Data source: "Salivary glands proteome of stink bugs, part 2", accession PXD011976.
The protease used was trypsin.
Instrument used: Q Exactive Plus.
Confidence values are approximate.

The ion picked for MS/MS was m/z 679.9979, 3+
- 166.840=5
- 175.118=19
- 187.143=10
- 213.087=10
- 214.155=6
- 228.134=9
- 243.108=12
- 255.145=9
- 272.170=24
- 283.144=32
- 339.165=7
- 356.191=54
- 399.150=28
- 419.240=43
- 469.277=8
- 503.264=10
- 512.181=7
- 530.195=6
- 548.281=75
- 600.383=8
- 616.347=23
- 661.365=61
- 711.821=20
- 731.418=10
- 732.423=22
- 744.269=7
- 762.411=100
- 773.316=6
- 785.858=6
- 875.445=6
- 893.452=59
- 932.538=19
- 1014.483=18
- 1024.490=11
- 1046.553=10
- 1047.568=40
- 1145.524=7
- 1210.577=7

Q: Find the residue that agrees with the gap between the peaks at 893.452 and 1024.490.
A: The gap comes to 131.038. The residue that fits is methionine (M), residue mass 131.040.

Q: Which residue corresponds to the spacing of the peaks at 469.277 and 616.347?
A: The peaks are 147.070 apart, matching phenylalanine (F) with residue mass 147.068.

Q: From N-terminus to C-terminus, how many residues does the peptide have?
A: 17 residues long.

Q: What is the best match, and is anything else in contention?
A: INQIFPDGEMMTIEFPR (high, 99%)

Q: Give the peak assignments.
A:
175.118  y1
272.170  y2
419.240  y3
548.281  y4
661.365  y5
762.411  y6
893.452  y7
1024.490  y8
711.821  y12²⁺
228.134  b2
356.191  b3
469.277  b4
616.347  b5
1014.483  b9
1145.524  b10
255.145  y2-NH3
875.445  y7-H2O
339.165  b3-NH3
213.087  int PD
243.108  int NQ
399.150  int PDGE

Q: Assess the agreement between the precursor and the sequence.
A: Taking 679.9973 as the calculated m/z, the error equals +0.9 ppm.

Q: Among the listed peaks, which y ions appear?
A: y1, y2, y3, y4, y5, y6, y7, y8 and y12.

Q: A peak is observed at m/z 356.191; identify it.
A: m/z 356.191, ion b3, the first 3 residues (INQ), charge 1+.

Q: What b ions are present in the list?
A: b2, b3, b4, b5, b9 and b10.